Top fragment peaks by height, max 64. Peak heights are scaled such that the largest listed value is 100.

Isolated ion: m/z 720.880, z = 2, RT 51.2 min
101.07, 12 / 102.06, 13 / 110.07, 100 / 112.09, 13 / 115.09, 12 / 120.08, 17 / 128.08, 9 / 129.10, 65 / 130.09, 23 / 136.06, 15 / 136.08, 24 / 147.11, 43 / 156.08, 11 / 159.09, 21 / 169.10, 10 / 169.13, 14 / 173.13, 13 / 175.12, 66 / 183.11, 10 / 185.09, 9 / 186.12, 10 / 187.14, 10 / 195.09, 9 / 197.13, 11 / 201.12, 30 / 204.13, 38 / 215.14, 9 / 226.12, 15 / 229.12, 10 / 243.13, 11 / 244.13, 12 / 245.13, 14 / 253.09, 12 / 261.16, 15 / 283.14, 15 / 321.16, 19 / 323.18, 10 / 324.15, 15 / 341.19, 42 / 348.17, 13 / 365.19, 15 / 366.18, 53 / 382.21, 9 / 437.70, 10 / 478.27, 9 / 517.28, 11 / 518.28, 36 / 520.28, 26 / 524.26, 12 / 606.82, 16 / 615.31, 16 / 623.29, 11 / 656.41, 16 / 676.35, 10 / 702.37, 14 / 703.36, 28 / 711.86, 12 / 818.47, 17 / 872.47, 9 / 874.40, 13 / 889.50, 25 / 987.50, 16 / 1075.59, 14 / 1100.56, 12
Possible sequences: {"LDHWAHNLLHGK": "99%"}
Elemental formula: C66H97N21O16 | Calculated monoisotopic mass: 1439.7422 Da | Matched intensity: 51% | Backbone bonds with an ion: 8 of 11 | Organism: Caenorhabditis elegans | Neutral mass: 1439.745 Da | Order taken from the database: L1-D2, H6-N7
Matched peaks: y1 (147.11) | y2 (204.13) | y3 (341.19) | y7 (818.47) | y8 (889.50) | y9 (1075.59) | y10^2 (606.82) | b2 (229.12) | b3 (366.18) | b5 (623.29) | b7 (874.40) | b7^2 (437.70) | b9 (1100.56) | y1-H2O (129.10) | y1-NH3 (130.09) | y2-H2O (186.12) | y3-H2O (323.18) | y8-NH3 (872.47) | b3-H2O (348.17) | a2 (201.12) | prec-H2O^2 (711.86) | internal HG (195.09) | internal DH (253.09) | internal HW (324.15) | immonium H (110.07) | immonium W (159.09)

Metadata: Organisms in this study: Caenorhabditis elegans and Homo sapiens. Proteolysis: trypsin. The instrument in this experiment was Q Exactive HF; ions were fragmented by HCD.